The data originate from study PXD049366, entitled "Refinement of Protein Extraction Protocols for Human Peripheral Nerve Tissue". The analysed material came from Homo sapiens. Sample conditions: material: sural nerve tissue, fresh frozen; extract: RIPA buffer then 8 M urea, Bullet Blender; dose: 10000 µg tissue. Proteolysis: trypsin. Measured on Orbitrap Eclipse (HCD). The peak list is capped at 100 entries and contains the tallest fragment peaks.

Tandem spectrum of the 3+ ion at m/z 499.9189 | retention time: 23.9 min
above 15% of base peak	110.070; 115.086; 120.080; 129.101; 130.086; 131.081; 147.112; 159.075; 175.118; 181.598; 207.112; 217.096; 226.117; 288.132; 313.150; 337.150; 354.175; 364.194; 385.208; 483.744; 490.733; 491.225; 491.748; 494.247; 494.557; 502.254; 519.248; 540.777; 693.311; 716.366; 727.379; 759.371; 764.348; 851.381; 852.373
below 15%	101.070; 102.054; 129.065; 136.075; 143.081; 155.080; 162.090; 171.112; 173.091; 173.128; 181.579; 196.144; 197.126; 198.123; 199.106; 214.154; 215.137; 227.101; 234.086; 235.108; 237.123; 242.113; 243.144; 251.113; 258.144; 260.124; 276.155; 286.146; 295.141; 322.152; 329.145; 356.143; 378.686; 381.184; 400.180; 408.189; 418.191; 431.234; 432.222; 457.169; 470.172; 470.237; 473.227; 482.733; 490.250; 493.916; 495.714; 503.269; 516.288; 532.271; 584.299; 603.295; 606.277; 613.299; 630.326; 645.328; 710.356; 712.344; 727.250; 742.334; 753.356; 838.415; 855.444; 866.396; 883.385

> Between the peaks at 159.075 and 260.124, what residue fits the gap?
The gap amounts to 101.049; the matching residue is threonine (T) at residue mass 101.048.

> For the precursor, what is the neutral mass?
1496.735 Da. Working: subtract the proton mass 1.00728 from the m/z, then multiply by 3.

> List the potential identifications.
SATASPQQPQAQQR, very high

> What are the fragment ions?
101.070 imm. Q; 131.081 a2; 159.075 b2; 175.118 y1; 242.113 b3-H2O; 260.124 b3; 286.146 y2-NH3; 313.150 b4-H2O; 354.175 int PQQ; 364.194 y6++; 400.180 b5-H2O; 418.191 b5; 431.234 y3; 483.744 y8-NH3++; 493.916 parent-H2O+++; 494.247 parent-NH3+++; 532.271 y9-NH3++; 540.777 y9++; 584.299 y10++; 613.299 y5-NH3; 630.326 y5; 710.356 y6-NH3; 727.379 y6; 753.356 b8-H2O; 838.415 y7-NH3; 851.381 b9-NH3; 855.444 y7

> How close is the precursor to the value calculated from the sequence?
Referenced to the computed m/z of 499.9183, the error is +1.1 ppm.

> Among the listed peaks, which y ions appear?
y1, y3, y5, y6, y7, y9 and y10.